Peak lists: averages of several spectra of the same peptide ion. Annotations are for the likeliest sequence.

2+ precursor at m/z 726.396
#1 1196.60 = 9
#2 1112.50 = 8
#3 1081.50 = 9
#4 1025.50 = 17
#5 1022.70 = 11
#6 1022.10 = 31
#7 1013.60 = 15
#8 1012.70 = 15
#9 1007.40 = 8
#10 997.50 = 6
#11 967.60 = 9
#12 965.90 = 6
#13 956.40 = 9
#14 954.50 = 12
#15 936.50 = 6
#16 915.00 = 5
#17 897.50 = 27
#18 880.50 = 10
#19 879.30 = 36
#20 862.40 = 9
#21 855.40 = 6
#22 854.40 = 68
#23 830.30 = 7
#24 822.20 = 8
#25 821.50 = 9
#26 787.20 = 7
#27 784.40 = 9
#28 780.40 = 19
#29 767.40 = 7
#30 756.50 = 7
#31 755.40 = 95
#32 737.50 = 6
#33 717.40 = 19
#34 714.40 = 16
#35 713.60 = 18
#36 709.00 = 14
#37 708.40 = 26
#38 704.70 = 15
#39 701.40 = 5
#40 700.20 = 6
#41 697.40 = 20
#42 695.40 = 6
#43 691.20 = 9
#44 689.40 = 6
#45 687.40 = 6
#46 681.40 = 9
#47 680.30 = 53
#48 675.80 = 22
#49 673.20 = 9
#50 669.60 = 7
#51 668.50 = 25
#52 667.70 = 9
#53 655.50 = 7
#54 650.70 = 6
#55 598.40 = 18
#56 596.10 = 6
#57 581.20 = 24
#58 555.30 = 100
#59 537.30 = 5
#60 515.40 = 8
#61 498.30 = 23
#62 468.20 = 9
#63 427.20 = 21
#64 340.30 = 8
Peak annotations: 340.30 y3; 427.20 y4; 468.20 b5-NH3; 498.30 y5; 537.30 y6-H2O; 555.30 y6; 581.20 b6-NH3; 598.40 b6; 655.50 y13^2; 668.50 y7; 669.60 y7 iso1; 680.30 b7-NH3; 681.40 b7-NH3 iso1; 697.40 b7; 717.40 prec-H2O^2; 737.50 y8-H2O; 755.40 y8; 767.40 b8-NH3; 784.40 b8; 854.40 y9; 855.40 y9 iso1; 897.50 b9; 936.50 b10-H2O; 954.50 b10; 967.60 y10; 997.50 a11; 1025.50 b11; 1081.50 y11; 1112.50 b12; 1196.60 y12
Candidate peptides:
#1 AAIDNLVSIGASLAH (0.99)
Modifications: none
Elemental formula: C63H106N18O21
Calculated mass: 1450.7780 Da
Intensity explained: 62%
Backbone bonds with an ion: 11 of 14
From protein: Dihydroxyacetone kinase 1 (dak1, O13902)
Protein positions: 180-194
Species: Schizosaccharomyces pombe
Residues whose order the peaks leave open: L13-H15

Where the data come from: The sample derives from Schizosaccharomyces pombe. Fragmentation was done with CID. Fragment masses are of low resolution, good to about 0.5 m/z.